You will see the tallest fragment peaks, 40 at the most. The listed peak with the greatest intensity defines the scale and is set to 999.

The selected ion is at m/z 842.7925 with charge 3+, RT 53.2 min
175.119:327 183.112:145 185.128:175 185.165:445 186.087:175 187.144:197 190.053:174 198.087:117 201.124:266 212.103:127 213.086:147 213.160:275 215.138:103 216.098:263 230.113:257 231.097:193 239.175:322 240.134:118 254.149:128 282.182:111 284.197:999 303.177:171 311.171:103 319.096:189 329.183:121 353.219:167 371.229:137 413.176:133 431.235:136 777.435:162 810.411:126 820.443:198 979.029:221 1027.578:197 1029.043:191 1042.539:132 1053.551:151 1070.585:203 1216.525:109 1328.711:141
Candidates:
1. [Carbamidomethyl]-VTIVTGGASGIGKETAHLFAKQGAR [35%]
Labelled peaks:
* 175.119 = y1
* 186.087 = internal GGA
* 198.087 = internal TGG-18
* 216.098 = internal TGG
* 240.134 = b2-18
* 303.177 = y3
* 329.183 = internal ASGI
* 353.219 = b3-18
* 371.229 = b3
* 431.235 = y4
* 777.435 = y7
* 1027.578 = y9
* 1029.043 = y21^2
* 1070.585 = b12
* 1328.711 = y12

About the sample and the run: Peptides were produced with trypsin as the protease. Fragmentation used: HCD.